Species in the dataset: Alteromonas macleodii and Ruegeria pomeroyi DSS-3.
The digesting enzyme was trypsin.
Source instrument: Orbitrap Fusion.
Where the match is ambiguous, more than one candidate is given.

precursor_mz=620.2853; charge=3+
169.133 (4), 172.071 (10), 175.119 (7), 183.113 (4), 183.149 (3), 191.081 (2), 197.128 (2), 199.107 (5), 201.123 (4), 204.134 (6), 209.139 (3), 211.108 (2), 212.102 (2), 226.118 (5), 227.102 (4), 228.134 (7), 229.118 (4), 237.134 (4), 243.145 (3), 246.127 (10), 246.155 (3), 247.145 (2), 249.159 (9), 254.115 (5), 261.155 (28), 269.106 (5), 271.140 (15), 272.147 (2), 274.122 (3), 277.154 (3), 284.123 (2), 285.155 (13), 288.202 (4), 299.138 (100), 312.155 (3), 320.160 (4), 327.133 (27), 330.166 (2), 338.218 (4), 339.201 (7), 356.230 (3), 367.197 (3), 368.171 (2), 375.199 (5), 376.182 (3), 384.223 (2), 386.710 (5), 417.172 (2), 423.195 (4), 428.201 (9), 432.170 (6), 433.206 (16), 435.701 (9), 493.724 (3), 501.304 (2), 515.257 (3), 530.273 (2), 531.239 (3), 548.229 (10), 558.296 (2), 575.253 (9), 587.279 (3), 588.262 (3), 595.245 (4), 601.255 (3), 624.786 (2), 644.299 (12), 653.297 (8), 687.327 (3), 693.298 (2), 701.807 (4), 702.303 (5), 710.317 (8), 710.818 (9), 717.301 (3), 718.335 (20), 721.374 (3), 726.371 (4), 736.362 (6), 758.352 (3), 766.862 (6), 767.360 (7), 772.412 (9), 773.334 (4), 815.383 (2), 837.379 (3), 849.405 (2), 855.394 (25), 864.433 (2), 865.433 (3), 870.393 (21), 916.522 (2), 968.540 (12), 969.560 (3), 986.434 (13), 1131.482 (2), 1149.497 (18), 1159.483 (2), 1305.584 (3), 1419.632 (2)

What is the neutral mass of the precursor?
1857.834 Da = 3 × (m/z − 1.00728).

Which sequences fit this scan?
YYLNGVYMHVADGDGGK
Est. probability: 99%

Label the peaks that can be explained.
  204.134 y(2)
  261.155 y(3)
  376.182 y(4)
  433.206 y(5)
  548.229 y(6)
  718.335 y(8)
  855.394 y(9)
  428.201 y(9)++
  986.434 y(10)
  493.724 y(10)++
  1149.497 y(11)
  575.253 y(11)++
  624.786 y(12)++
  1305.584 y(13)
  653.297 y(13)++
  1419.632 y(14)
  710.317 y(14)++
  766.862 y(15)++
  327.133 b(2)
  243.145 y(3)-H2O
  601.255 y(7)-H2O
  837.379 y(9)-H2O
  1131.482 y(11)-H2O
  701.807 y(14)-NH3++
  758.352 y(15)-NH3++
  299.138 a(2)
  172.071 internal-NG
  209.139 internal-HV-CO
  228.134 internal-LN
  237.134 internal-HV
  249.159 internal-YL-CO
  269.106 internal-MH
  271.140 internal-NGV
  277.154 internal-YL
  285.155 internal-LNG
  320.160 internal-GVY
  384.223 internal-LNGV
  423.195 internal-HVAD
  432.170 internal-YMH
  531.239 internal-VYMH
  702.303 y(14)-NH3++ 13C
  710.818 y(14)++ 13C
  767.360 y(15)++ 13C

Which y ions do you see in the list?
y2, y3, y4, y5, y6, y8, y9, y10, y11, y12, y13, y14 and y15.

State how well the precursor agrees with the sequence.
Error in ppm: -0.8 (calculated m/z 620.2858).

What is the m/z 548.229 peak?
At m/z 548.229: y(6), corresponding to the last 6 residues (DGDGGK), charge 1+.